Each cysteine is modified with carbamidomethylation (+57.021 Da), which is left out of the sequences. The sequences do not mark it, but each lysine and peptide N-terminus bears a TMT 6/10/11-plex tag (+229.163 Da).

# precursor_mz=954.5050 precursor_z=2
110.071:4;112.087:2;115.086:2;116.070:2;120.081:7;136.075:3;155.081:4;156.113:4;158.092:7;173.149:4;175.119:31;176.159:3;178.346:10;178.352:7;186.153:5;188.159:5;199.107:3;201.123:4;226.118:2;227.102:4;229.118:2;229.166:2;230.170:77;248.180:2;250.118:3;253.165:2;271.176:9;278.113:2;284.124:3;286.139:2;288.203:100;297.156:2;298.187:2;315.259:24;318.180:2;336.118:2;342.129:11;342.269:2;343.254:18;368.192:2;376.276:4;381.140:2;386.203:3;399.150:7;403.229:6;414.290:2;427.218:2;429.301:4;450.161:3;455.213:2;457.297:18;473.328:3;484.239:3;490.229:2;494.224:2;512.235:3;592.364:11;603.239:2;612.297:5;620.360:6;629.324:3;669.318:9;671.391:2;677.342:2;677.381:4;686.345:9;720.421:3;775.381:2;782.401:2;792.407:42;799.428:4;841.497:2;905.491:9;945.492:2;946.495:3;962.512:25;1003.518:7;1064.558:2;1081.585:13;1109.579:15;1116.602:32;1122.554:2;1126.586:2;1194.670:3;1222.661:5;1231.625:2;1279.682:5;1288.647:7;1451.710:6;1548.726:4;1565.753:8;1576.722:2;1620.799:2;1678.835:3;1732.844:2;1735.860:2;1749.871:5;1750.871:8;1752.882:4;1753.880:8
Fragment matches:
- 112.087: R-NH3 immonium
- 120.081: F immonium
- 136.075: Y immonium
- 155.081: internal GP
- 158.092: y1-NH3
- 175.119: y1
- 199.107: internal PE-CO
- 201.123: internal DL-CO
- 227.102: internal PE
- 229.118: internal DL
- 230.170: intact tag
- 250.118: internal NY-CO
- 271.176: y2-NH3
- 278.113: internal NY
- 284.124: internal GPE
- 286.139: internal GDL
- 288.203: y2
- 315.259: a1
- 318.180: internal LGF
- 336.118: internal YGD
- 342.129: internal PED
- 343.254: b1
- 386.203: y3-NH3
- 399.150: internal GPED
- 403.229: y3
- 429.301: a2
- 450.161: internal NYGD
- 455.213: internal PEDL
- 457.297: b2
- 592.364: a3
- 612.297: y5-NH3
- 620.360: b3
- 629.324: y5
- 669.318: y6-NH3
- 677.381: b4
- 686.345: y6
- 775.381: b5-NH3
- 782.401: y7-NH3
- 792.407: b5
- 799.428: y7
- 905.491: b6
- 945.492: precursor-H2O 2+
- 946.495: y8
- 962.512: b7
- 1003.518: y9
- 1081.585: a8
- 1109.579: b8
- 1116.602: y10
- 1194.670: a9
- 1222.661: b9
- 1231.625: y11
- 1279.682: b10
- 1288.647: y12
- 1451.710: y13
- 1548.726: y14-NH3
- 1565.753: y14
- 1620.799: b13
Best hit: INYGDLGFLGPEDLR 0.99
Modifications: only the fixed ones
Formula: C84[13C]4H135N20[15N]O26
Monoisotopic mass: 1906.9992 Da
Error: -1.9 ppm
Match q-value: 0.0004
Measured neutral mass: 1906.995 Da
Residues whose order the peaks leave open: P11-E12

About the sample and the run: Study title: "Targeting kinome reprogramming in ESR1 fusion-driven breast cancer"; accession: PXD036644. Species in the dataset: Homo sapiens and Mus musculus. Sample details: material: patient-derived xenograft tumor; clinical group: ER-positive breast cancer; fraction: 04. The proteins were cleaved with trypsin. Instrument = LTQ Orbitrap; fragmentation = HCD.